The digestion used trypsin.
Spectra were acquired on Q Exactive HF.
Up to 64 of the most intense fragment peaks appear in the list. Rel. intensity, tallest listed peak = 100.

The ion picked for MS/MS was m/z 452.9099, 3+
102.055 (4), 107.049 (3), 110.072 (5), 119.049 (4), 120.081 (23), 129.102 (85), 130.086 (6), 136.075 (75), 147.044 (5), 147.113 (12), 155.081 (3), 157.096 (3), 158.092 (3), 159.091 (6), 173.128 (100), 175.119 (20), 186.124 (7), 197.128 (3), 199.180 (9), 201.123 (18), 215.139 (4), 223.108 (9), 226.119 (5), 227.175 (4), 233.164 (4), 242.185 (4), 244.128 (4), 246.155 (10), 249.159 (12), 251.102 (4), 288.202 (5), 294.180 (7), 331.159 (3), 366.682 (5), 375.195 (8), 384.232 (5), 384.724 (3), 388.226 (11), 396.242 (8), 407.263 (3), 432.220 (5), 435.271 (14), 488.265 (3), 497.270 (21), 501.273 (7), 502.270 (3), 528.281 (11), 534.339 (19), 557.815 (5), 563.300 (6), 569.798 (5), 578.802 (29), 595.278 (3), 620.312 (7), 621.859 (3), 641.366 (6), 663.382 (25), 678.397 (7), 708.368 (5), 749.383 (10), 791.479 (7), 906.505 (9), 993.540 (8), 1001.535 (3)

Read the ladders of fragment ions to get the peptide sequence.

From precursor m/z 452.9099 and charge 3+, the neutral mass comes to 1355.708 Da.

With water plus a proton (19.018) as the starting point, the y ladder from the C-terminus reads:
y1 175.119: +156.101 = R
y2 288.202: +113.083 = L/I
y3 435.271: +147.069 = F
y4 534.339: +99.068 = V
y5 663.382: +129.043 = E
y6 791.479: +128.097 = K
y7 906.505: +115.026 = D
y8 993.540: +87.035 = S
MH+ minus the last y ion: 363.18 = an unread stretch

Together the steps give <363.18>SDKEVFLR, with each open stretch written as its mass. Read L as L or I.

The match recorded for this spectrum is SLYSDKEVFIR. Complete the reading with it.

SLY weighs 363.179, for the gap of 363.18.
The whole peptide comes to 1355.709 Da, against 1355.708 measured.

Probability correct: 99%
Annotation:
  175.119 y1
  288.202 y2
  435.271 y3
  534.339 y4
  663.382 y5
  791.479 y6
  396.242 y6++
  906.505 y7
  993.540 y8
  497.270 y8++
  578.802 y9++
  201.123 b2
  158.092 y1-NH3
  488.265 y8-H2O++
  569.798 y9-H2O++
  173.128 a2
  223.108 internal YS-CO
  244.128 internal DK
  251.102 internal YS
  331.159 internal SDK
  102.055 imm E
  120.081 imm F
  136.075 imm Y